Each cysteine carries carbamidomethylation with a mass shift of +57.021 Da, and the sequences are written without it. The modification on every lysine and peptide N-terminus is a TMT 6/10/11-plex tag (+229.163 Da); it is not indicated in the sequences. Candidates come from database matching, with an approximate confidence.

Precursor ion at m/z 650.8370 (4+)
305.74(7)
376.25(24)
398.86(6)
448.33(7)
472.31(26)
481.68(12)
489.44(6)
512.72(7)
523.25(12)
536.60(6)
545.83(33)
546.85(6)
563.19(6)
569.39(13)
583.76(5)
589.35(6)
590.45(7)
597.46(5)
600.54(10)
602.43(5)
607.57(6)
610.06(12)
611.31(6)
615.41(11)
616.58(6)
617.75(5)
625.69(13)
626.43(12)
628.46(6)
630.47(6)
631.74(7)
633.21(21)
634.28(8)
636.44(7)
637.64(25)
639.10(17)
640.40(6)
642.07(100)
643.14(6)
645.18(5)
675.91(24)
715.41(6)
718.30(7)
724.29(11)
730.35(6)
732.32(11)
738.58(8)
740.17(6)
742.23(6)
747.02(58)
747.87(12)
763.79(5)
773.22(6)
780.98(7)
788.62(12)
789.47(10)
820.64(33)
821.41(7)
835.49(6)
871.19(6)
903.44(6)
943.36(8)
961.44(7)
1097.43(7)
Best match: ELGEDSTFGNALIEVGESM(ox)K
Confidence: confident
Modifications: oxidation on M19 | Elemental formula: C106[13C]8H184N24[15N]2O40S | Theoretical neutral mass: 2599.3093 Da | Share of listed intensity explained: 32% | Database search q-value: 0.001 | Measured neutral mass: 2599.319 Da
Ions assigned:
mz,ion
376.25,y1
523.25,y2
610.06,y3
569.39,y8++
625.69,y9++
718.30,y11++
747.02,y12++
820.64,y13++
472.31,b2
773.22,b5
961.44,b7
675.91,b11++
732.32,b12++

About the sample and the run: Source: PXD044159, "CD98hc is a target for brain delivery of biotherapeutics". The material is from Homo sapiens. Proteolysis was carried out with trypsin. How were the spectra acquired? On Orbitrap Fusion, using CID. The fragment scans are low resolution (about ±0.5 m/z).